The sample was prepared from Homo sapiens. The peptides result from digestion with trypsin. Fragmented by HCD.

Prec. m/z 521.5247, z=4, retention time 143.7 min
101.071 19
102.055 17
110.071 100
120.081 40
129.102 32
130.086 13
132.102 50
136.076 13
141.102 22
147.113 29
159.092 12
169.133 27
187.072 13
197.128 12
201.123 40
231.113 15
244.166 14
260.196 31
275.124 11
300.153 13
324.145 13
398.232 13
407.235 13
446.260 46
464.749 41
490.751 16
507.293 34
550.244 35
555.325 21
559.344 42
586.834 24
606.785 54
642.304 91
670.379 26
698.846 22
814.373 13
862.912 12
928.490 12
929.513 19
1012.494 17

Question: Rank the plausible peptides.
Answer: STDPEHRFELALQLGELK - confident, 99%

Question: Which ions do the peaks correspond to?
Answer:
y1 147.113
y2 260.196
y4 446.260
y5 559.344
b7^3 275.124
b9^2 550.244
b10^2 606.785
b11^2 642.304
b12^2 698.846
y1-H2O 129.102
y1-NH3 130.086
y6-NH3 670.379
int(GE) 187.072
int(LGE) 300.153
Q immonium 101.071
E immonium 102.055
H immonium 110.071
F immonium 120.081

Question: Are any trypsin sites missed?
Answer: 1, on the C-terminal side of R7.

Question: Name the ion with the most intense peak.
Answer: You are looking at H immonium at m/z 110.071, which corresponds to the immonium ion of histidine.